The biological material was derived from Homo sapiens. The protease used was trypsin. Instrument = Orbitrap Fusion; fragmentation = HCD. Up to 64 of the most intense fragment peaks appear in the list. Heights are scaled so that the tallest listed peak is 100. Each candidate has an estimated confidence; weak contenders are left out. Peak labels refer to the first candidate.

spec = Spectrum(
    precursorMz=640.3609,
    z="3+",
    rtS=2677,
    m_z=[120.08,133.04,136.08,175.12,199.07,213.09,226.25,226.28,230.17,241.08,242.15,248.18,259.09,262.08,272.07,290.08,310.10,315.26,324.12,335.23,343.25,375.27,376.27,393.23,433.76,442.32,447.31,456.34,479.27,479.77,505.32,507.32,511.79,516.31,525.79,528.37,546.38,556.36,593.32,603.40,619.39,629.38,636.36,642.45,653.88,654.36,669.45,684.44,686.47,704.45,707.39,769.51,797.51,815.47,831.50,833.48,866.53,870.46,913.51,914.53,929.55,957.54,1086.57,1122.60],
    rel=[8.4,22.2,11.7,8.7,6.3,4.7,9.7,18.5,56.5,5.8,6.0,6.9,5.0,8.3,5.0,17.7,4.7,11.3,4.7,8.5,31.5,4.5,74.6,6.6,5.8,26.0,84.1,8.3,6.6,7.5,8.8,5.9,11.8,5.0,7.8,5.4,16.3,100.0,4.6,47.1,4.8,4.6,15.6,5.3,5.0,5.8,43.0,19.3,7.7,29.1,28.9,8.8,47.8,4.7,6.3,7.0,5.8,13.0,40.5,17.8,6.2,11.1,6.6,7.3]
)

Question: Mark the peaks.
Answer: 376.27: y1 +K[+229.1629], 447.31: y2 +A, 546.38: y3 +V, 603.40: y4 +G, 704.45: y5 +T, 343.25: b1 +[+229.1629]-L, 442.32: b2 +V, 556.36: b3 +N, 669.45: b4 +L, 797.51: b5 +Q, 957.54: b6 +C[+57.0215], 815.47: y6-H2O, 315.26: a1, 528.37: a3, 769.51: a5, 929.55: a6, 241.08: EE-H2O internal, 242.15: LQ internal, 259.09: EE internal, 262.08: C[+57.0215]E-CO internal, 272.07: C[+57.0215]E-H2O internal, 290.08: C[+57.0215]E internal, 133.04: Imm-C(cam), 230.17: intact tag

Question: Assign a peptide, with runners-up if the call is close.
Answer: [+229.1629]-LVNLQC[+57.0215]EETGVAK[+229.1629] 99%

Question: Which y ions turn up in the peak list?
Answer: y1, y2, y3, y4 and y5.

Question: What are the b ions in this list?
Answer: b1, b2, b3, b4, b5 and b6.

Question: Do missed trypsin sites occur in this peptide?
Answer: No site was missed.